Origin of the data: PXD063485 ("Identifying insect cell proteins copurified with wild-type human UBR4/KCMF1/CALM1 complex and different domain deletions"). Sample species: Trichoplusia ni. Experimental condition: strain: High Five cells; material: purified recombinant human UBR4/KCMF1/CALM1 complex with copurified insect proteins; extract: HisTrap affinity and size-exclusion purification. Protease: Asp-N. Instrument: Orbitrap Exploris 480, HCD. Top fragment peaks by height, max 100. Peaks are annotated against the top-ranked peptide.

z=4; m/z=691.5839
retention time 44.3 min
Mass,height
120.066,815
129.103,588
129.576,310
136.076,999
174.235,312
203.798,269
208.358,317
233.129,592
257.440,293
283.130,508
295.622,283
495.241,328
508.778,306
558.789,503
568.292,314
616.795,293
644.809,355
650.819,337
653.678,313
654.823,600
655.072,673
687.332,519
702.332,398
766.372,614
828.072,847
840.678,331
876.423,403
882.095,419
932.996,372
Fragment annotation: 136.076 = imm. Y | 120.066 = y1 | 766.372 = b14(2+) | 687.332 = prec-NH3(4+) | 283.130 = y2 | 558.789 = b10(2+) | 882.095 = b23(3+) | 702.332 = b13(2+) | 644.809 = b12(2+) | 616.795 = y10(2+)
Possible sequences:
1. DSSREKSPTKGDDKPSFTKPYEYT (confidence 90%)
Modifications: none
Elemental formula: C120H183N31O44
Mass error: +1.1 ppm
Explained intensity: 41%
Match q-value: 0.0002
Protein: Protein 4.1 homolog isoform X1 (LOC113494423, A0A7E5VJS5)
Position in protein: 508-531
Measured neutral mass: 2762.306 Da
Order not fixed by the main ion series: D1-K10, G11-D12, P15-E22